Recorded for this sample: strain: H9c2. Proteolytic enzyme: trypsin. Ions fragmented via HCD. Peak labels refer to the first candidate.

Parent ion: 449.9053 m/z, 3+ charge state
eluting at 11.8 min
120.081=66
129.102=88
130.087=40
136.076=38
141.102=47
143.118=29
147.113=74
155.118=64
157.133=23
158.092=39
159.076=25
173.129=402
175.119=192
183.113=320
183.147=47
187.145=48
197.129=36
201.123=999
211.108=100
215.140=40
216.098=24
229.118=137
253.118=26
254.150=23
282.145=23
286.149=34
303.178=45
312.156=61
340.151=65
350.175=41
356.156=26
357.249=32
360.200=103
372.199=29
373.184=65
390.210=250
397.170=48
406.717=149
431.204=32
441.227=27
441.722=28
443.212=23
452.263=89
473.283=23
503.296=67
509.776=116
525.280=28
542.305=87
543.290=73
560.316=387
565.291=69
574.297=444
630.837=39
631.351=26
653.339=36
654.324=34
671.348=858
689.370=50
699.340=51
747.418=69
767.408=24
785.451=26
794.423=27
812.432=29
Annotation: 175.119 = y1+ +R, 747.418 = y6+, 452.263 = y7++ +R, 509.776 = y8++ +D, 574.297 = y9++ +E, 630.837 = y10++ +L, 201.123 = b2+ +SL, 158.092 = y1-NH3+, 565.291 = y9-H2O++, 183.113 = b2-H2O+, 312.156 = b3-H2O+, 173.129 = a2+, 120.081 = F immonium
Shortlist: {"SLEDRPQFISR": "confident, 98%"}
Molecular formula: C58H94N18O19
Theoretical neutral mass: 1346.6943 Da
Intensity explained: 44%